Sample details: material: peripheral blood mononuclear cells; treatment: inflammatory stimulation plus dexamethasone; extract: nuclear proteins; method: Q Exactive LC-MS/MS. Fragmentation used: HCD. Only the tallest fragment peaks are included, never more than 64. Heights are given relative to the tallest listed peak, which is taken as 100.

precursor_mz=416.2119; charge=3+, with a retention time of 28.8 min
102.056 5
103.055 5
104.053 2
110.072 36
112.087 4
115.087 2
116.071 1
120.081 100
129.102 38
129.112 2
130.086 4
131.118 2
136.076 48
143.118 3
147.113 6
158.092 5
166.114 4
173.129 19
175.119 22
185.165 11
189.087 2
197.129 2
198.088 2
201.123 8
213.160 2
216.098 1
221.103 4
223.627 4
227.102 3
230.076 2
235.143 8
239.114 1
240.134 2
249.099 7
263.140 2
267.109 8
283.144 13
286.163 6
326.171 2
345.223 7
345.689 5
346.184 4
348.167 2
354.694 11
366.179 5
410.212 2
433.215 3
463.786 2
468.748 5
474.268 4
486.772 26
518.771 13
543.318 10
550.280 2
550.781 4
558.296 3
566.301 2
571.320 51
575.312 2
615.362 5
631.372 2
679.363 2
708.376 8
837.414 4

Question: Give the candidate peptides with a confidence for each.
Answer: FYVEHPEVAR
Confidence: almost certain

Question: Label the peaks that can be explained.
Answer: 102.056 (E immonium), 110.072 (H immonium), 112.087 (R-NH3 immonium), 120.081 (F immonium), 129.112 (R immonium), 136.076 (Y immonium), 158.092 (y1-NH3), 175.119 (y1), 227.102 (int. PE), 235.143 (int. YV-CO), 239.114 (int. EH-CO), 249.099 (int. EH-H2O), 263.140 (int. YV), 267.109 (int. EH), 283.144 (a2), 286.163 (y5 2+), 326.171 (int. PEV), 345.223 (y3), 345.689 (y6-H2O 2+), 346.184 (y6-NH3 2+), 348.167 (int. VEH-H2O), 354.694 (y6 2+), 366.179 (int. VEH), 410.212 (b3), 468.748 (y8 2+), 474.268 (y4), 550.280 (y9 2+), 571.320 (y5), 708.376 (y6), 837.414 (y7)

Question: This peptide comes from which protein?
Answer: Probable ATP-dependent RNA helicase DDX17 (DDX17, Q92841), residues 134 to 143.

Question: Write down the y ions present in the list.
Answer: y1, y3, y4, y5, y6, y7, y8 and y9.

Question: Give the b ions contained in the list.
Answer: b3.